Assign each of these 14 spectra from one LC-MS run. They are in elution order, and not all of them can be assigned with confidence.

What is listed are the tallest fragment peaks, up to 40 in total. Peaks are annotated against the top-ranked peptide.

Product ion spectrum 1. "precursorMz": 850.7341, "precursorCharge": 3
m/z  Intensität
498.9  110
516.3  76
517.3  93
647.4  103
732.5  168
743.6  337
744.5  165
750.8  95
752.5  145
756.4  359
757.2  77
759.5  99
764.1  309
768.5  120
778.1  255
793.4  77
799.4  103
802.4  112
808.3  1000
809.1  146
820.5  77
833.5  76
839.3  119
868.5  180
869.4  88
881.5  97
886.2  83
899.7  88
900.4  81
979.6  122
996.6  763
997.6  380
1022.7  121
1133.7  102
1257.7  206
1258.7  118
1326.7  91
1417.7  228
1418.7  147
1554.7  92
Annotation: 498.9 is y8++, 647.4 is y10++, 752.5 is y6, 756.4 is y18+++, 759.5 is b18+++, 768.5 is b6, 778.1 is b12++, 799.4 is y19+++, 802.4 is b19+++, 881.5 is b7 or y7-H2O, 899.7 is y7 or b14++, 979.6 is y8-NH3, 996.6 is y8, 997.6 is y8 isotope, 1133.7 is y9 or y18++, 1257.7 is b10, 1258.7 is b10 isotope, 1417.7 is b11, 1418.7 is b11 isotope, 1554.7 is b12
Best candidate: (+26.02)-EEVRVEIC(+57.02)SEC(+57.02)HPFYTGRQK
Conf.: 35%
Alternatives: something else - 65%

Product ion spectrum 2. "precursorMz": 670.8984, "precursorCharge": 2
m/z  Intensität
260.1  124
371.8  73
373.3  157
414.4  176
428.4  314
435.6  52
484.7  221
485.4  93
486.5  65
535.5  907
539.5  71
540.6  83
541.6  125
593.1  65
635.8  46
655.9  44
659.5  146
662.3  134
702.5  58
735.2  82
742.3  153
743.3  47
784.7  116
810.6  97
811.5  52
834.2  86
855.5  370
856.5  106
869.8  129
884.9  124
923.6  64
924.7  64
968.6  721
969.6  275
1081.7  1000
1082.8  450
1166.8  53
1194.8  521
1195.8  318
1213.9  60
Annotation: 260.1 is y2, 371.8 is b6++, 373.3 is y3, 428.4 is b7++, 435.6 is y7++, 484.7 is b8++, 535.5 is y9++, 541.6 is b9++, 593.1 is y10++, 742.3 is b6, 743.3 is b6 isotope, 855.5 is b7, 856.5 is b7 isotope, 869.8 is y7, 968.6 is b8, 969.6 is b8 isotope, 1081.7 is b9, 1082.8 is b9 isotope, 1194.8 is b10, 1195.8 is b10 isotope
Best candidate: (+57.02)-VDAERNLLLIK
Conf.: 85%
Alternatives: something else - 15%

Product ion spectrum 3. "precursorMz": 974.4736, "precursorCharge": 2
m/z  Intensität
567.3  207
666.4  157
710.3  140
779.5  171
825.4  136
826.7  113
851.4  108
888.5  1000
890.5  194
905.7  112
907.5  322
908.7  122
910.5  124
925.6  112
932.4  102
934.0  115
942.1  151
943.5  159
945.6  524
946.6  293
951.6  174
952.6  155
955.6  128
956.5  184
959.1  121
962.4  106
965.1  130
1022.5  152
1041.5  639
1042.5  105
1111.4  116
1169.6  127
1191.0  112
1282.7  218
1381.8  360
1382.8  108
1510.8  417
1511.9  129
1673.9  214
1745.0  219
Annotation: none
Best candidate: unknown

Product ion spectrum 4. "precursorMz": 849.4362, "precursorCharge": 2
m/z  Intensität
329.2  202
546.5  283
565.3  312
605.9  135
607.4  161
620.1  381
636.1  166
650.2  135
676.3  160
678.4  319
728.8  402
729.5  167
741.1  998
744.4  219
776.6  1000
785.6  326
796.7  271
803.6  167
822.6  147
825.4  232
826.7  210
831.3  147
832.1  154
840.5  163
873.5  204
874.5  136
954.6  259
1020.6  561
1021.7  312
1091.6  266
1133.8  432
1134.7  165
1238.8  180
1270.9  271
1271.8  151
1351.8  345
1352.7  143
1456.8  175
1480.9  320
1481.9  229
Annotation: 329.2 is y3-H2O, 546.5 is b9++, 565.3 is b5, 607.4 is y5, 620.1 is b10++, 636.1 is y10++, 678.4 is b6, 728.8 is y12++, 741.1 is b12++, 744.4 is y6, 776.6 is b13++ or y13-H2O++, 785.6 is y13++, 825.4 is b7, 840.5 is precursor-H2O++, 873.5 is y7, 874.5 is y7 isotope, 954.6 is b8, 1020.6 is y8, 1021.7 is y8 isotope, 1091.6 is b9, 1133.8 is y9, 1134.7 is y9 isotope, 1238.8 is b10, 1270.9 is y10, 1271.8 is y10 isotope, 1351.8 is b11, 1352.7 is b11 isotope, 1456.8 is y12, 1480.9 is b12, 1481.9 is b12 isotope
Best candidate: (+57.02)-ALGEHLFEHFIEAK
Conf.: 85%
Alternatives: something else - 15%

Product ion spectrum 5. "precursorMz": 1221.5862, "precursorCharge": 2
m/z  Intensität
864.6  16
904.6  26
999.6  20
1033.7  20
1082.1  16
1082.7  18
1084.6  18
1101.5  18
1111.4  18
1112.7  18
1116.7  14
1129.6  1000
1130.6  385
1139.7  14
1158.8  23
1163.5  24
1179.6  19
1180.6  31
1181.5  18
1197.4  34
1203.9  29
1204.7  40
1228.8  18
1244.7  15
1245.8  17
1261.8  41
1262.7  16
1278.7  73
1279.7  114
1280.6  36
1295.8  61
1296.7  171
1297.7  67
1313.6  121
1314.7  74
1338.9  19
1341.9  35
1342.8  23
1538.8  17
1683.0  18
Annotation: 904.6 is y8, 1129.6 is y11, 1130.6 is y11 isotope, 1197.4 is b12-NH3, 1295.8 is b13-H2O, 1296.7 is b13-NH3, 1297.7 is b13-NH3 isotope, 1313.6 is b13, 1314.7 is b13 isotope, 1341.9 is y13, 1342.8 is y13 isotope
Best candidate: ANNN(+0.98)SGNSNNLLVPGAAQAIDQMK
Conf.: 15%
Alternatives: AN(+0.98)NNSGNSNNLLVPGAAQAIDQMK - 15%; ANN(+0.98)NSGNSNNLLVPGAAQAIDQMK - 15%; ANNNSGN(+0.98)SNNLLVPGAAQAIDQMK - 10%; something else - 45%
The peaks do not settle the modification site.

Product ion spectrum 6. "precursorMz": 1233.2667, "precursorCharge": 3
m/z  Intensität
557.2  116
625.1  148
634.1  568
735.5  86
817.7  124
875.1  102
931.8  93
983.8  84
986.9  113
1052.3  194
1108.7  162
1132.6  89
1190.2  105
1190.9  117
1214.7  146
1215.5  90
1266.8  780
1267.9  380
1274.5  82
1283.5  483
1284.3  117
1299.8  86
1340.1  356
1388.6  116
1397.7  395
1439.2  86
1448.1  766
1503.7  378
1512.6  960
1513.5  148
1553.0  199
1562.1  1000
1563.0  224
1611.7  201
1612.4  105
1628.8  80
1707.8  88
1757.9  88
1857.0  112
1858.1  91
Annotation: 557.2 is b5-H2O, 634.1 is y12++, 735.5 is y7, 817.7 is y15++, 875.1 is y16++, 931.8 is y17++ or y25+++, 1052.3 is y19++, 1108.7 is y20++, 1132.6 is b10, 1190.2 is y21++ or y32+++, 1266.8 is y12, 1267.9 is y12 isotope, 1283.5 is y23++, 1340.1 is y24++, 1397.7 is y25++, 1439.2 is y26-NH3++ or y26-H2O++, 1448.1 is y26++, 1512.6 is y27++, 1553.0 is y28-H2O++, 1562.1 is y28++, 1611.7 is y29++, 1707.8 is b15
Best candidate: EGC(+57.02)EVVETDLGEYILQIDDHDPPSHIVAPALHK at M+1
Conf.: 70%
Alternatives: EGC(+57.02)EVVETDLGEYILQ(+0.98)IDDHDPPSHIVAPALHK - 30%
The extra dalton could be deamidation or an isotope peak.

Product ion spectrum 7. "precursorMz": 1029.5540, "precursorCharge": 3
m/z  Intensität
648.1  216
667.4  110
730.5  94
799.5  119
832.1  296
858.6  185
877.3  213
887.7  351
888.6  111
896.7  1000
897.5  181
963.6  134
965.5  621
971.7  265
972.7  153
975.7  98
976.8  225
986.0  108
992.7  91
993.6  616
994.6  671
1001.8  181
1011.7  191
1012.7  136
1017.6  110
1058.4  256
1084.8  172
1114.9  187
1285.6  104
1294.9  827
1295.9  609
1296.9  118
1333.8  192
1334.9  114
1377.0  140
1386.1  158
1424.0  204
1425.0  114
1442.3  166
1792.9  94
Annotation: 648.1 is y12++, 667.4 is b11++, 730.5 is y7, 832.1 is b14++, 858.6 is y8, 877.3 is y16++, 887.7 is b15-H2O++, 896.7 is b15++, 971.7 is y9, 972.7 is y9 isotope, 975.7 is b8-H2O, 992.7 is b17-H2O++, 993.6 is b8, 1001.8 is b17++, 1058.4 is b18++, 1084.8 is y10, 1114.9 is b19++, 1285.6 is b22++, 1294.9 is y12, 1295.9 is y12 isotope, 1333.8 is b11, 1334.9 is b11 isotope, 1424.0 is y13, 1425.0 is y13 isotope, 1442.3 is b25++
Best candidate: EDTHIRLQPENPTMEPIILQNVSILGK at M+1
Conf.: 55%
Alternatives: EDTHIRLQPEN(+0.98)PTMEPIILQNVSILGK - 25%; EDTHIRLQ(+0.98)PENPTMEPIILQNVSILGK - 5%
The extra dalton could be deamidation or an isotope peak.

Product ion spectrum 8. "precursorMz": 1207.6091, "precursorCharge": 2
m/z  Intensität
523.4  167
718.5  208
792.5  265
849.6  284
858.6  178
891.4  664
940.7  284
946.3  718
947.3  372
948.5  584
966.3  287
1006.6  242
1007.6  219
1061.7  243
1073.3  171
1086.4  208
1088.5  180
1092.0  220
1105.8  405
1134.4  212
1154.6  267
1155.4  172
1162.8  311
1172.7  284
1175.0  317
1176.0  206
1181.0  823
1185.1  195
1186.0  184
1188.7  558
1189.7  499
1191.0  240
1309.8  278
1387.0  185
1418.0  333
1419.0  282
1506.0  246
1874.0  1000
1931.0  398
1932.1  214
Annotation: 523.4 is b5-H2O, 792.5 is y7, 891.4 is y8, 1073.3 is y20++, 1105.8 is y10, 1309.8 is b12, 1506.0 is b14-H2O, 1874.0 is y17
Best candidate: (+57.02)-VIISAPANEEDITIVMGVNEDK
Conf.: 15%
Alternatives: VIISAPANEED(+57.02)ITIVMGVNEDK - 5%; something else - 80%
The peaks do not settle the modification site.

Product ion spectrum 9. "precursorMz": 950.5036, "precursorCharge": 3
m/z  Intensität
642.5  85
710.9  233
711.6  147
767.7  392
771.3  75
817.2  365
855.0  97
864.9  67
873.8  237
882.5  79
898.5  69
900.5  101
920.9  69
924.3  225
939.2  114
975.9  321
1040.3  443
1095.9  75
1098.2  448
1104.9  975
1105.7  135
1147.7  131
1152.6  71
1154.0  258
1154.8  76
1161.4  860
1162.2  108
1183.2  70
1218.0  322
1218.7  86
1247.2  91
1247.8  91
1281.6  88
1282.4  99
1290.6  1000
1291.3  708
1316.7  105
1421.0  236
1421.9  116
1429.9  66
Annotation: 642.5 is b6, 710.9 is y12++, 767.7 is y13++, 771.3 is b7, 817.2 is y14++, 855.0 is y22+++, 864.9 is y15-H2O++, 873.8 is y15++, 882.5 is b8-H2O, 900.5 is b8, 975.9 is y17++, 1040.3 is y18++, 1095.9 is y19-H2O++, 1104.9 is y19++, 1161.4 is y20++, 1218.0 is y21++, 1316.7 is b12, 1421.0 is y12, 1421.9 is y12 isotope, 1429.9 is b13
Best candidate: ASEQLLEEGFIVLPYTSD(+57.02)DVVLARK
Conf.: 15%
Alternatives: ASEQLLEEGFIVLPYTSDD(+57.02)VVLARK - 15%; something else - 70%
The peaks do not settle the modification site.

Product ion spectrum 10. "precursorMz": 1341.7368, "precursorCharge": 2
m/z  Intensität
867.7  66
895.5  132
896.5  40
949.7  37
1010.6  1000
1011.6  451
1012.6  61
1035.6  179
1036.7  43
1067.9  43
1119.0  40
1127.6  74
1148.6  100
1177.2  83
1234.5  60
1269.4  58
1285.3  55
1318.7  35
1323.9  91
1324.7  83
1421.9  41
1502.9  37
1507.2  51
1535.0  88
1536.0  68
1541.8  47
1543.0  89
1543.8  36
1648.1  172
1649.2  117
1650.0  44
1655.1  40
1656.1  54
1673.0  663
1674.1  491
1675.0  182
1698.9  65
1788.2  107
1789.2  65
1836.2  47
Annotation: 867.7 is a8, 895.5 is b8, 896.5 is b8 isotope, 1010.6 is b9, 1011.6 is b9 isotope, 1035.6 is y10, 1036.7 is y10 isotope, 1148.6 is y11, 1421.9 is b14, 1502.9 is y15, 1535.0 is b15, 1536.0 is b15 isotope, 1648.1 is b16, 1649.2 is b16 isotope, 1655.1 is y17-H2O, 1656.1 is y17-NH3, 1673.0 is y17, 1674.1 is y17 isotope, 1788.2 is y18, 1789.2 is y18 isotope, 1836.2 is b18
Best candidate: SNEVPRVLN(+0.98)GLGIAIISTSQGVLTDK
Conf.: 90%

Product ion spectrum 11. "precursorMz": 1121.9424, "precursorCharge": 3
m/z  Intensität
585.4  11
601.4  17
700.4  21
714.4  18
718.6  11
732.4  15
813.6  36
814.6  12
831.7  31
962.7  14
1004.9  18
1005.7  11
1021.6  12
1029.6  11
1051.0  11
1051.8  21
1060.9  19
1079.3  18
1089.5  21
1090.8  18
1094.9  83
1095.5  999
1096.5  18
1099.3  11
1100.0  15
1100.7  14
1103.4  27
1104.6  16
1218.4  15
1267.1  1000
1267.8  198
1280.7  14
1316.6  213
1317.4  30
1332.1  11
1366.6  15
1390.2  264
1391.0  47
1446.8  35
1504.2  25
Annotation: 831.7 is b8, 1095.5 is b23-H2O++, 1267.1 is y25++, 1316.6 is y26++ or b27-H2O++, 1390.2 is y27++, 1504.2 is y29++
Best candidate: LTAADIFVPGDISSAAFFLAAGAMVPN(+0.98)SRIVLK
Conf.: 50%
Alternatives: something else - 50%

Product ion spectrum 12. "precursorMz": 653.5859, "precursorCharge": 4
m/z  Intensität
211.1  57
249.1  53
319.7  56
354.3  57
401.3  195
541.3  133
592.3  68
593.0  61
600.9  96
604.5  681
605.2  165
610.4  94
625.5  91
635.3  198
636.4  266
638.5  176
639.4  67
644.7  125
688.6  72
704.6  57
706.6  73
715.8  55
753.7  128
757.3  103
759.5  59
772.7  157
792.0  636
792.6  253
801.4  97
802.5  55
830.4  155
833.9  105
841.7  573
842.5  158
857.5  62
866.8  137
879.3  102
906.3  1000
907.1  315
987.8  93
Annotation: 211.1 is a2, 319.7 is b5++, 354.3 is b3, 401.3 is b6++ or y11+++, 600.9 is y11++, 604.5 is y17+++, 610.4 is a5, 638.5 is b5, 639.4 is b5 isotope, 688.6 is y6, 704.6 is y19+++, 753.7 is y20+++, 759.5 is y7, 772.7 is y14++, 792.0 is y21+++, 801.4 is b6, 802.5 is b6 isotope, 830.4 is y8, 857.5 is y16++, 906.3 is y17++, 987.8 is y18++
Best candidate: (+26.02)-IVDFHYPGLDEVEQLAAHVTGFK
Conf.: 80%
Alternatives: something else - 20%

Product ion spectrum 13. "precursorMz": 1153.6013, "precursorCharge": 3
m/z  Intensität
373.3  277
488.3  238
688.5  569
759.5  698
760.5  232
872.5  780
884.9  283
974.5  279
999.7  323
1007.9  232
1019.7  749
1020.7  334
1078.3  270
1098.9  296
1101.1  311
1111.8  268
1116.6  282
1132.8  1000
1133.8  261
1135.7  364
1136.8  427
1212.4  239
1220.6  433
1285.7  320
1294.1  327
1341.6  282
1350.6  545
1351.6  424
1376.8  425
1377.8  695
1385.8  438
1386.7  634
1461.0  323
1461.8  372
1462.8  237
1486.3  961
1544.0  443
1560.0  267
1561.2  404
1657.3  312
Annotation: 373.3 is y3, 488.3 is y4, 688.5 is y6, 759.5 is y7, 760.5 is y7 isotope, 872.5 is y8, 884.9 is b17-H2O++, 999.7 is b19++, 1019.7 is y9, 1020.7 is y9 isotope, 1132.8 is y10, 1133.8 is y10 isotope, 1220.6 is b23++, 1294.1 is b24++, 1341.6 is b25-H2O++, 1350.6 is b25++, 1385.8 is b26++, 1461.0 is y13, 1560.0 is y14
Best candidate: DRIIMLGSAIDDNVANSIVSQLLFLAAEDPEK at M+1
Conf.: 35%
Alternatives: DRIIMLGSAIDDNVANSIVSQ(+0.98)LLFLAAEDPEK - 25%; DRIIMLGSAIDDN(+0.98)VANSIVSQLLFLAAEDPEK - 10%; DRIIMLGSAIDDNVAN(+0.98)SIVSQLLFLAAEDPEK - 10%; something else - 20%

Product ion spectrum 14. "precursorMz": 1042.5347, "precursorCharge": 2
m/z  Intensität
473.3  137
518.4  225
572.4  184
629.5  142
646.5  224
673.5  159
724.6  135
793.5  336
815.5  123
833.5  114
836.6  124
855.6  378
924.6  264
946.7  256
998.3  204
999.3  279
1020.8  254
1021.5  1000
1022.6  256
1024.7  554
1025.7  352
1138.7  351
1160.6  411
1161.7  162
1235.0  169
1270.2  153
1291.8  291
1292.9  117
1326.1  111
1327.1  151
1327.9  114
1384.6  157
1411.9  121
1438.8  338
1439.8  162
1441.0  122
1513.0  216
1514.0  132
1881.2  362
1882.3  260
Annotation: 473.3 is b4, 518.4 is y5, 572.4 is b5, 629.5 is y6-NH3, 646.5 is y6, 673.5 is b6, 793.5 is y7, 815.5 is b7-H2O, 833.5 is b7, 924.6 is y8, 946.7 is b8, 1021.5 is y9-H2O, 1022.6 is y9-H2O isotope, 1138.7 is y10, 1160.6 is b10, 1161.7 is b10 isotope, 1291.8 is b11, 1292.9 is b11 isotope, 1411.9 is y12, 1438.8 is b12, 1439.8 is b12 isotope, 1513.0 is y13, 1514.0 is y13 isotope, 1881.2 is b16, 1882.3 is b16 isotope
Best candidate: (+26.02)-VSLFVTC(+57.02)LVDMFQTNVGK
Conf.: 90%

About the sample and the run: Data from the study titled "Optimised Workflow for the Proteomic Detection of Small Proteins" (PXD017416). Sample organism: Bacillus subtilis subsp. subtilis str. 168. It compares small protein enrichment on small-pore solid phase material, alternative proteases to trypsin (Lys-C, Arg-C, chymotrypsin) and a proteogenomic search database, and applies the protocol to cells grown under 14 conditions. Experimental condition: strain: 168 trp+; material: cells (intracellular proteins); extract: Lys-C digest; method: LTQ Orbitrap Elite, CID. The peptides result from digestion with trypsin. Ion dissociation was performed by CID. Expect fragment mass errors of up to 0.5 m/z.